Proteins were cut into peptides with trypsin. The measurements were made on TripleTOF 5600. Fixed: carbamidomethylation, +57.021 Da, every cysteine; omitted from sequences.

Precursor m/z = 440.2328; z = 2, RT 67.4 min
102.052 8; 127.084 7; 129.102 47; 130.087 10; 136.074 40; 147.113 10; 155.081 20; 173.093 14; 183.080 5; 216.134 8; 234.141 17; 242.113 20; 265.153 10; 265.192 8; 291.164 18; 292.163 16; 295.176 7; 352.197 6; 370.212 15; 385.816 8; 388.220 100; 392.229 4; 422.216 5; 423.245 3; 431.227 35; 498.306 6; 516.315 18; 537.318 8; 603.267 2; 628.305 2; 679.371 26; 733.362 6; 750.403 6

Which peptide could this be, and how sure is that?
EAYKPGSK (0.99)

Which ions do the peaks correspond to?
129.102 = y1-H2O | 130.087 = y1-NH3 | 136.074 = imm. Y | 147.113 = y1 | 155.081 = internal-PG | 173.093 = a2 | 183.080 = b2-H2O | 216.134 = y2-H2O | 234.141 = y2 | 242.113 = internal-PGS | 291.164 = y3 | 292.163 = internal-YK | 370.212 = y4-H2O | 388.220 = y4 | 431.227 = p-H2O++ | 498.306 = y5-H2O | 516.315 = y5 | 628.305 = b6-H2O | 679.371 = y6 | 733.362 = b7 | 750.403 = y7

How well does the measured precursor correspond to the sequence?
The mass error is +1.4 ppm, as the calculated m/z is 440.2322.

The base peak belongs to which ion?
At m/z 388.220 the ion is y4, which denotes the last 4 residues (PGSK), charge 1+.